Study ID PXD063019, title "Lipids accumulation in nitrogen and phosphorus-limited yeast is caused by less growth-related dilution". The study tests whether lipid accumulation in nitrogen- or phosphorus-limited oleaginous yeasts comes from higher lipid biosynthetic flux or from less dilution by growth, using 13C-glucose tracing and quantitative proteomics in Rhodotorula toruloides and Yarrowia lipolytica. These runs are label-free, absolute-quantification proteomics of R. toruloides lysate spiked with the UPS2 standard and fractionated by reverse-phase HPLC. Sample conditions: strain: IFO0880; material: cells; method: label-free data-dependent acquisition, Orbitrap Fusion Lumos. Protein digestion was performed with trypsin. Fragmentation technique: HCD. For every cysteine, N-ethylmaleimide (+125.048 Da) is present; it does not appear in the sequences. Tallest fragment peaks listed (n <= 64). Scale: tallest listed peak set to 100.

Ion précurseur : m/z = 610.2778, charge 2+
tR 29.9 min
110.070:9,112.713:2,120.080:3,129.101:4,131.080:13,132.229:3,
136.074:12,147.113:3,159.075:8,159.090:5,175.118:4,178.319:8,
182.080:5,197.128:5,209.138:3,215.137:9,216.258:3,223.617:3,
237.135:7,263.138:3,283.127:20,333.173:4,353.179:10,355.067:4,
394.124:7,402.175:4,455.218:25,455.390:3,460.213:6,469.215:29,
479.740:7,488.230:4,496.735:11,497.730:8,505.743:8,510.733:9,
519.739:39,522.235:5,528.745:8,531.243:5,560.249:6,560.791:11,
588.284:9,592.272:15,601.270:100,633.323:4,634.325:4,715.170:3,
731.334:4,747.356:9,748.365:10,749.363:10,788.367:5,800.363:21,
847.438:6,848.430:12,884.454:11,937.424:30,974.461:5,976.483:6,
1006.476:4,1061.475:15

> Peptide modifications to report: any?
Nope.

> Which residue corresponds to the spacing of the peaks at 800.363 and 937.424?
For a gap of 137.061, the match is histidine (H), with residue mass 137.059.

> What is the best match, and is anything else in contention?
SASWRPDHTY
How sure: 0.99
Next best: nothing close

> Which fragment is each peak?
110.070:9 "immonium H",112.713:2 "unassigned",120.080:3 "unassigned",129.101:4 "unassigned",131.080:13 "a2",132.229:3 "unassigned",
136.074:12 "immonium Y",147.113:3 "unassigned",159.075:8 "b2",159.090:5 "immonium W",175.118:4 "unassigned",178.319:8 "unassigned",
182.080:5 "y1",197.128:5 "unassigned",209.138:3 "unassigned",215.137:9 "unassigned",216.258:3 "unassigned",223.617:3 "unassigned",
237.135:7 "unassigned",263.138:3 "unassigned",283.127:20 "y2",333.173:4 "unassigned",353.179:10 "unassigned",355.067:4 "unassigned",
394.124:7 "unassigned",402.175:4 "y3-H2O",455.218:25 "unassigned",455.390:3 "unassigned",460.213:6 "b8-H2O 2+",469.215:29 "b8 2+",
479.740:7 "unassigned",488.230:4 "unassigned",496.735:11 "unassigned",497.730:8 "unassigned",505.743:8 "unassigned",510.733:9 "b9-H2O 2+",
519.739:39 "b9 2+",522.235:5 "y8-H2O 2+",528.745:8 "unassigned",531.243:5 "y8 2+",560.249:6 "unassigned",560.791:11 "unassigned",
588.284:9 "b5",592.272:15 "unassigned",601.270:100 "precursor-H2O 2+",633.323:4 "unassigned",634.325:4 "unassigned",715.170:3 "unassigned",
731.334:4 "unassigned",747.356:9 "unassigned",748.365:10 "unassigned",749.363:10 "unassigned",788.367:5 "y6",800.363:21 "b7",
847.438:6 "unassigned",848.430:12 "unassigned",884.454:11 "unassigned",937.424:30 "b8",974.461:5 "unassigned",976.483:6 "unassigned",
1006.476:4 "unassigned",1061.475:15 "y8"

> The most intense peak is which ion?
m/z 601.270: precursor-H2O 2+, the whole peptide after loss of water.

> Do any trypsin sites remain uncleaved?
Zero.

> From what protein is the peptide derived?
RHTO0S06e01860g1_1 (RHTO0S_06e01860g, A0A061B1D8, Rhodotorula toruloides), residues 512 to 521 (shared; other genes: 1).

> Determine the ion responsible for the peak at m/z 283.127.
The ion y2 accounts for m/z 283.127: the last 2 residues (TY), charge 1+.